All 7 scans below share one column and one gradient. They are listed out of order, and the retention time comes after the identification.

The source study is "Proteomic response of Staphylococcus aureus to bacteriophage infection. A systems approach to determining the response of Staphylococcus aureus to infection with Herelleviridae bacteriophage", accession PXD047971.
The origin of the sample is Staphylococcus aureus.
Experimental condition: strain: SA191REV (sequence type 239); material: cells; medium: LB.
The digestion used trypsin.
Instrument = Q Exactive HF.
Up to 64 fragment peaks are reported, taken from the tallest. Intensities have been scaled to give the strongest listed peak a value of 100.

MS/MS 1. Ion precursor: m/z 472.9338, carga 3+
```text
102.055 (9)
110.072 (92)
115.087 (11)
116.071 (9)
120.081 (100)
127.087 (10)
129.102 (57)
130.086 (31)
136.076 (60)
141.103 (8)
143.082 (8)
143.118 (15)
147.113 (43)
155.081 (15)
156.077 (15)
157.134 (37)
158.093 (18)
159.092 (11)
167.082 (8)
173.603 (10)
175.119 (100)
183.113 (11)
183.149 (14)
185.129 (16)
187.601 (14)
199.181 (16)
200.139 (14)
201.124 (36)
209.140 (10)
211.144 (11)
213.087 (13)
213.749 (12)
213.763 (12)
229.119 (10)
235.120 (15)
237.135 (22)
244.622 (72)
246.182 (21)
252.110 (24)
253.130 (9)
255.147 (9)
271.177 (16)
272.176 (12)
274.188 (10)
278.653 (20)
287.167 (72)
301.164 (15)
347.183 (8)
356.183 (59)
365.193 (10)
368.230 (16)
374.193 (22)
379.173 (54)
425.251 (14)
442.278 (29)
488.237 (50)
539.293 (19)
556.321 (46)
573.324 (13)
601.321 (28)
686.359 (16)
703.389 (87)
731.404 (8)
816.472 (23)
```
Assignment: HVHNIIFNGPLR
Probability correct: 99%
Fragment assignments: 110.07 [imm(H)], 120.08 [imm(F)], 127.09 [internal-GP-CO], 155.08 [internal-GP], 158.09 [y1-NH3], 175.12 [y1], 183.15 [internal-PL-CO], 187.60 [b3²⁺], 209.14 [a2], 211.14 [internal-PL], 237.14 [b2], 244.62 [b4²⁺], 252.11 [internal-HN], 271.18 [y2-NH3], 301.16 [b5²⁺], 356.18 [b3-H2O], 365.19 [internal-HNI], 368.23 [y3-NH3], 374.19 [b3], 425.25 [y4-NH3], 442.28 [y4], 488.24 [b4], 539.29 [y5-NH3], 556.32 [y5], 573.32 [a5], 601.32 [b5], 686.36 [y6-NH3], 703.39 [y6], 816.47 [y7]
tR = 62.2 min

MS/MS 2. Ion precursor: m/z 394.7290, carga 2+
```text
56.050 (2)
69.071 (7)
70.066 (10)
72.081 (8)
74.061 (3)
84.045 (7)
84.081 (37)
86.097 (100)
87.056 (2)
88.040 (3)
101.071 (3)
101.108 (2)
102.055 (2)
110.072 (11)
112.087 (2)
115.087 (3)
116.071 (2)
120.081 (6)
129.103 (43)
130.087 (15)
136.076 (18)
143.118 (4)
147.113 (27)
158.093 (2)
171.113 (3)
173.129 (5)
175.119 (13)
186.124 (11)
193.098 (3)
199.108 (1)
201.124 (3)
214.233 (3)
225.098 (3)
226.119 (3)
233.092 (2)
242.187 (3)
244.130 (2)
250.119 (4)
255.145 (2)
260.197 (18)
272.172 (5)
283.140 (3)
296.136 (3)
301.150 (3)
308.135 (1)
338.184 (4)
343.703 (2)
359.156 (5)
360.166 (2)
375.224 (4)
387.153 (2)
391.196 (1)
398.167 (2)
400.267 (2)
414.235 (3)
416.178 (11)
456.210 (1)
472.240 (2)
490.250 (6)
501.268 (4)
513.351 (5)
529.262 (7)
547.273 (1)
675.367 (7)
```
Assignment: KIGDDIK
Probability correct: 90%
Next best: IKGDDIK (prob. 10%)
These differ by one swap of neighbours.
Fragment assignments (first sequence): 84.08 [imm(K-NH3)], 86.10 [imm(L/I)], 88.04 [imm(D)], 101.11 [a1], 129.10 [y1-H2O], 130.09 [y1-NH3], 147.11 [y1], 199.11 [b4-NH3²⁺], 242.19 [b2], 260.20 [y2], 375.22 [y3], 414.24 [b4], 472.24 [y4-H2O], 490.25 [y4], 501.27 [a5], 529.26 [b5], 547.27 [y5]
tR = 34.5 min

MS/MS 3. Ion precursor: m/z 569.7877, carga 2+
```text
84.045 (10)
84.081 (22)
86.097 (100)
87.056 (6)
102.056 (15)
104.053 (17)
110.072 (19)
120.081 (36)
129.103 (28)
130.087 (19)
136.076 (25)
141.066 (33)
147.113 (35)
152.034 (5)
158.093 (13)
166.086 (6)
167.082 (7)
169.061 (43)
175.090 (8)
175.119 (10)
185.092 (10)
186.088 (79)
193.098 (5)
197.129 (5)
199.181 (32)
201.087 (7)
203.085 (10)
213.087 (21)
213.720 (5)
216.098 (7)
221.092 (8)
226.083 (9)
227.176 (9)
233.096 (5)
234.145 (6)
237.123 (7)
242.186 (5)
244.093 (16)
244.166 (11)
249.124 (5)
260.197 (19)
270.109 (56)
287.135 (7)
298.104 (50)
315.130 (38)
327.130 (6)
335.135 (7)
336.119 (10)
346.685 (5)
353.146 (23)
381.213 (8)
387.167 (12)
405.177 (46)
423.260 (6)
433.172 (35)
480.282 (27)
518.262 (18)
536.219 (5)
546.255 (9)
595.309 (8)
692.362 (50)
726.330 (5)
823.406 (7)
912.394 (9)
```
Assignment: LLADSEEFSK
Probability correct: 95%
Fragment assignments: 84.05 [imm(E-H2O)], 84.08 [imm(K-NH3)], 86.10 [imm(L/I)], 102.06 [imm(E)], 120.08 [imm(F)], 129.10 [y1-H2O], 130.09 [y1-NH3], 147.11 [y1], 199.18 [a2], 227.18 [b2], 234.15 [y2], 381.21 [y3], 726.33 [y6], 912.39 [y8]
Probably mixed in: ANEMPDGYLK/2 at m/z 569.27, with 186.09 [b2], 260.20 [y2], 315.13 [b3], 423.26 [y3], 480.28 [y4], 595.31 [y5], 692.36 [y6], 823.41 [y7]
tR = 58.1 min

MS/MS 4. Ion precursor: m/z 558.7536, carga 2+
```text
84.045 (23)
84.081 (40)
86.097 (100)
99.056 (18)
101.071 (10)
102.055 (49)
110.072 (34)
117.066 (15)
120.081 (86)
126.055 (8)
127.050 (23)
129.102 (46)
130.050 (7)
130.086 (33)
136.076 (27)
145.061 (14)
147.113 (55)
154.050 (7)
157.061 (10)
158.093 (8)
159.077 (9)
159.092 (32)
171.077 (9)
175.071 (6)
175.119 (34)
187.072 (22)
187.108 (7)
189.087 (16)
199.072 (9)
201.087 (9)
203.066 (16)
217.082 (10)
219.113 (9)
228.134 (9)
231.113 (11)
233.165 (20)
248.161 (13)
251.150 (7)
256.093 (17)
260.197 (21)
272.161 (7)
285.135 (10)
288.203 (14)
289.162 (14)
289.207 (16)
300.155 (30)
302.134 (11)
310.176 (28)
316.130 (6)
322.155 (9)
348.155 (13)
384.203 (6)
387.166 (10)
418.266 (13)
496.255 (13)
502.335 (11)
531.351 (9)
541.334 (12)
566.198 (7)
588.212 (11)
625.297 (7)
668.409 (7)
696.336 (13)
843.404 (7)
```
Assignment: GSEFAEWYK
Probability correct: 99%
Fragment assignments: 84.05 [imm(E-H2O)], 84.08 [imm(K-NH3)], 102.06 [imm(E)], 117.07 [a2], 120.08 [imm(F)], 127.05 [b2-H2O], 129.10 [y1-H2O], 130.09 [y1-NH3], 136.08 [imm(Y)], 145.06 [b2], 147.11 [y1], 159.09 [imm(W)], 256.09 [b3-H2O], 310.18 [y2], 348.16 [internal-EFA], 387.17 [internal-AEW], 496.26 [y3], 625.30 [y4], 696.34 [y5], 843.40 [y6]
tR = 70.8 min

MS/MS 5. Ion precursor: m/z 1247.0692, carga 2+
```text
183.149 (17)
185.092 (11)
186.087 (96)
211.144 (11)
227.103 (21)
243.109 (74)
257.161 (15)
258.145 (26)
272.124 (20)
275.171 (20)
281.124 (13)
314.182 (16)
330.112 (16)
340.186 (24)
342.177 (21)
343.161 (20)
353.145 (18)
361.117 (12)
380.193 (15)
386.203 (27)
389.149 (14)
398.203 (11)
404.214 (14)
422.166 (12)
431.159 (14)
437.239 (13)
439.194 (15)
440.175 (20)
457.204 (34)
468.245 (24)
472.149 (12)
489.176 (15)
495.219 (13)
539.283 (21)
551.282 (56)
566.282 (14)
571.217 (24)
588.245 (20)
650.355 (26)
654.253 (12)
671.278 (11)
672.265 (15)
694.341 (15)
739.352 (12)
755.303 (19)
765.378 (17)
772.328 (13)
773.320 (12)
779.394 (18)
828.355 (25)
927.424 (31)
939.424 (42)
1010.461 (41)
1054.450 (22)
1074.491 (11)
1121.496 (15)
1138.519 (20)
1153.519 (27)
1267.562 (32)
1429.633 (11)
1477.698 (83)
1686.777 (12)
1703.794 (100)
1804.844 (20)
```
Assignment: NAGVDMTTPEPIEQAC(+57.02)EVFEQK
Probability correct: 99%
Fragment assignments: 183.15 [internal-PI-CO], 186.09 [b2], 211.14 [internal-PI], 227.10 [internal-PE], 243.11 [b3], 257.16 [y2-H2O], 258.15 [y2-NH3], 272.12 [internal-GVD], 275.17 [y2], 314.18 [a4], 340.19 [internal-EPI], 342.18 [b4], 343.16 [internal-AGVD], 361.12 [internal-AC(+57.02)E], 386.20 [y3-H2O], 389.15 [internal-C(+57.02)EV], 404.21 [y3], 437.24 [internal-PEPI], 439.19 [b5-H2O], 440.18 [b5-NH3], 457.20 [b5], 468.25 [internal-PIEQ], 489.18 [internal-EQAC(+57.02)], 539.28 [internal-PIEQA], 551.28 [y4], 566.28 [internal-PEPIE], 571.22 [b6-NH3], 588.25 [b6], 650.36 [y5], 671.28 [b7-H2O], 672.27 [b7-NH3], 694.34 [internal-PEPIEQ], 739.35 [y12²⁺], 772.33 [b8-H2O], 773.32 [b8-NH3], 779.39 [y6], 939.42 [y7], 1010.46 [y8], 1121.50 [y9-NH3], 1138.52 [y9], 1267.56 [y10], 1477.70 [y12], 1686.78 [y14-NH3], 1703.79 [y14], 1804.84 [y15]
tR = 91.9 min

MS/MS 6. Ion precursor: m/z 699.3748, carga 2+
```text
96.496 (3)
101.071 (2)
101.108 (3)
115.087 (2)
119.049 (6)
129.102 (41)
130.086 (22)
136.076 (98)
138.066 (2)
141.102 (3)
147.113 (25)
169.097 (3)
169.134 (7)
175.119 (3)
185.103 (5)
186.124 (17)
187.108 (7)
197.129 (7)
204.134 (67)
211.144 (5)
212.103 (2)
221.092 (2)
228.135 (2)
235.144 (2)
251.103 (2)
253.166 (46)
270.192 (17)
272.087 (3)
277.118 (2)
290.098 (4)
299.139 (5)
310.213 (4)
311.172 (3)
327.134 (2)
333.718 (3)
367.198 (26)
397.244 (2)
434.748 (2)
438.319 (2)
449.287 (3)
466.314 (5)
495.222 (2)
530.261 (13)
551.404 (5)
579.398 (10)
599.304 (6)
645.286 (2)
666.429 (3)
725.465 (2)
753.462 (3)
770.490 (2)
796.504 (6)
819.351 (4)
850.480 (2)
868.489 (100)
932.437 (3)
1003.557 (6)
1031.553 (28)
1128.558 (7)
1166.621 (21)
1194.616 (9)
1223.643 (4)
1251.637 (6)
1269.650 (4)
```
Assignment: IRPVISSDYYGK
Probability correct: 99%
Fragment assignments: 101.11 [imm(K)], 129.10 [y1-H2O], 130.09 [y1-NH3], 136.08 [imm(Y)], 147.11 [y1], 169.13 [internal-PV-CO], 186.12 [y2-H2O], 187.11 [y2-NH3], 197.13 [internal-PV], 204.13 [y2], 221.09 [internal-YG], 253.17 [b2-NH3], 270.19 [b2], 272.09 [internal-SSD-H2O], 290.10 [internal-SSD], 299.14 [internal-YY-CO], 310.21 [internal-PVI], 327.13 [internal-YY], 333.72 [b6²⁺], 367.20 [y3], 397.24 [internal-PVIS], 434.75 [b8²⁺], 438.32 [a4], 449.29 [b4-NH3], 466.31 [b4], 530.26 [y4], 551.40 [a5], 579.40 [b5], 599.30 [internal-PVISSD], 645.29 [y5], 666.43 [b6], 725.47 [a7], 753.46 [b7], 819.35 [y7], 850.48 [b8-H2O], 868.49 [b8], 932.44 [y8], 1003.56 [a9], 1031.55 [b9], 1128.56 [y10], 1166.62 [a10], 1194.62 [b10], 1223.64 [a11], 1251.64 [b11]
tR = 56.9 min

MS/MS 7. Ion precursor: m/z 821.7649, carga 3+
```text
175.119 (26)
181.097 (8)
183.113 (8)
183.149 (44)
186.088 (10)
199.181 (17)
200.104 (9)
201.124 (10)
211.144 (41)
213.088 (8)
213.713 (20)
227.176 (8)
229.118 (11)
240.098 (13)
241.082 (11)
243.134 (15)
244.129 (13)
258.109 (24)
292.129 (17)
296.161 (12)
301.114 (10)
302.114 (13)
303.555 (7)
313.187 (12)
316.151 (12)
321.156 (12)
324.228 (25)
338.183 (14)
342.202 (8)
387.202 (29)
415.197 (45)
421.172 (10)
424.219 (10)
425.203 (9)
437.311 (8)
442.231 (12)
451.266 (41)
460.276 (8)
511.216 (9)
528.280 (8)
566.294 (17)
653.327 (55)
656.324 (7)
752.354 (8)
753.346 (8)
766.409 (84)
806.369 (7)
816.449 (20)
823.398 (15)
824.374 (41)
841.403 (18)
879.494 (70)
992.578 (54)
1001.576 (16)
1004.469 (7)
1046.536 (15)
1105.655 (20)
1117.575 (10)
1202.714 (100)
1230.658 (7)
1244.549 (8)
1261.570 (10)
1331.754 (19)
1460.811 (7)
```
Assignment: QALEVDNAYQEPLLILSDLYR
Probability correct: 99%
Fragment assignments: 175.12 [y1], 183.11 [internal-LS-H2O], 183.15 [internal-PL-CO], 186.09 [internal-NA], 199.18 [internal-LL-CO], 200.10 [b2], 201.12 [internal-LS], 211.14 [internal-PL], 227.18 [internal-LL], 229.12 [internal-EV], 240.10 [internal-QE-H2O], 243.13 [internal-LE], 258.11 [internal-QE], 292.13 [internal-YQ], 296.16 [b3-NH3], 301.11 [internal-DNA], 313.19 [b3], 316.15 [internal-LSD], 321.16 [y2-NH3], 324.23 [internal-PLL], 338.18 [y2], 342.20 [internal-LEV], 421.17 [internal-YQE], 424.22 [b4-H2O], 425.20 [b4-NH3], 437.31 [internal-PLLI], 442.23 [b4], 451.27 [y3], 566.29 [y4], 653.33 [y5], 656.32 [b6], 752.35 [b7-H2O], 753.35 [b7-NH3], 766.41 [y6], 823.40 [b8-H2O], 824.37 [b8-NH3], 841.40 [b8], 879.49 [y7], 992.58 [y8], 1004.47 [b9], 1105.66 [y9], 1202.71 [y10], 1244.55 [b11-NH3], 1261.57 [b11], 1331.75 [y11]
tR = 121.2 min